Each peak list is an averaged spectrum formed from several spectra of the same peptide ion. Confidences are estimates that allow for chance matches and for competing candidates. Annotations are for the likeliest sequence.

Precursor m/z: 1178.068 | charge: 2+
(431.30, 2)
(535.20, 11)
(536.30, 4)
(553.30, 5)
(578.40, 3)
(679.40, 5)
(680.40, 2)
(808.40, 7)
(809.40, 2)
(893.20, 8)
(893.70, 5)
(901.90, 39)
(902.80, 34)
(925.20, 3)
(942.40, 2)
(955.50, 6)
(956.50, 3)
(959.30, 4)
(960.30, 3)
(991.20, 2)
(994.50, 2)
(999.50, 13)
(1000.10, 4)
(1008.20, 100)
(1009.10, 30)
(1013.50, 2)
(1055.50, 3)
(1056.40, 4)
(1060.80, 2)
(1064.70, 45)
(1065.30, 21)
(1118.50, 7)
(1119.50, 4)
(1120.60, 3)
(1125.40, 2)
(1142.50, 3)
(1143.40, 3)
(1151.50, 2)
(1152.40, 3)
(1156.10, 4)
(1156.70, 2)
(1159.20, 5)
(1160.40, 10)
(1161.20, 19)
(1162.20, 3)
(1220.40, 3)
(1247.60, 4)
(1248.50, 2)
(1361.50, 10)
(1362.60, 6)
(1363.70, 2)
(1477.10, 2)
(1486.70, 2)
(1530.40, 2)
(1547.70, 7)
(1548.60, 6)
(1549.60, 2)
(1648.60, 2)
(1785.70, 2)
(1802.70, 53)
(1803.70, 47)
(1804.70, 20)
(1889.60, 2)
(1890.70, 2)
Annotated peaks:
431.30: y4
578.40: y5 +F
955.50: y8 +FET
1118.50: y9 +Y
1247.60: y10 +E
1361.50: y11 +N
1802.70: y15
901.90: y15^2+
1008.20: y17^2+ +PD
1064.70: y18^2+ +L
553.30: b5
994.50: b9
1785.70: y15-NH3
893.20: y15-H2O^2+
1055.50: y18-H2O^2+
535.20: b5-H2O
956.50: y8 M+1
1119.50: y9 M+1
1248.50: y10 M+1
1362.60: y11 M+1
1803.70: y15 M+1
Suggested sequence: QVLPDPGTWNEYFETFINGK, probability 0.99
PTMs: none; Intensity explained: 58%; Cleavages seen: 9 of 19; Protein match: Sulfotransferase 1C2 (Sult1c2, Q9WUW8); Residues: 148-167; Organism: Rattus norvegicus

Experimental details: Sample origin: Rattus norvegicus. How were the ions fragmented? By CID. Low-resolution MS/MS; allow 0.5 m/z on fragment masses.